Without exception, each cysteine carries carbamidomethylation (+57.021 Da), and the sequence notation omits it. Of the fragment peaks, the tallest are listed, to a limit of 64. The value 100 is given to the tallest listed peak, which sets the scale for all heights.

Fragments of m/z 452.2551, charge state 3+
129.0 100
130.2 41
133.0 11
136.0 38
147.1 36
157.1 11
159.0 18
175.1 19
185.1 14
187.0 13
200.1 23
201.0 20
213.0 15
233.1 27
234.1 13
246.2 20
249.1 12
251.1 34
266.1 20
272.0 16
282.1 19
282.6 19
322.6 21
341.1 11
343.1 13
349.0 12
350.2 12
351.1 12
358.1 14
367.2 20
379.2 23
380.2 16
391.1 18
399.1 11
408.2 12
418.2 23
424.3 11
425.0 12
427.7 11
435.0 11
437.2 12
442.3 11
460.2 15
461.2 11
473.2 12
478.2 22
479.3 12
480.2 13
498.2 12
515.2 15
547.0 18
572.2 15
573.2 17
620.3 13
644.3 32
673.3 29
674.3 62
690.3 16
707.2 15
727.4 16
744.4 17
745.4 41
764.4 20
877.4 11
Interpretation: VLHQLGSCTLVK (confidence 0.99)
Modifications: only the fixed ones
Formula: C59H103N17O17S
Cleavages seen: 8 of 11
Species: Trichodesmium erythraeum
Order not fixed by the main ion series: V1-L2, C8-L10
Ions assigned: y1-18 129.0 | y1 147.1 | a2 185.1 | b2 213.0 | y2 246.2 | b3 350.2 | y4-18 442.3 | y4 or b4-18 460.2 | b4 478.2 | y5 620.3 | y6 707.2 | y7 764.4 | y8 877.4

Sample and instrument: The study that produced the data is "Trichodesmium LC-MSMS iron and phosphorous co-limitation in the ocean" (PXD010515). The origin of the sample is Trichodesmium erythraeum IMS101. The sample: strain: IMS101. The peptides result from digestion with trypsin. Instrument of acquisition: Orbitrap Fusion. Fragment m/z values are accurate only to about 0.5.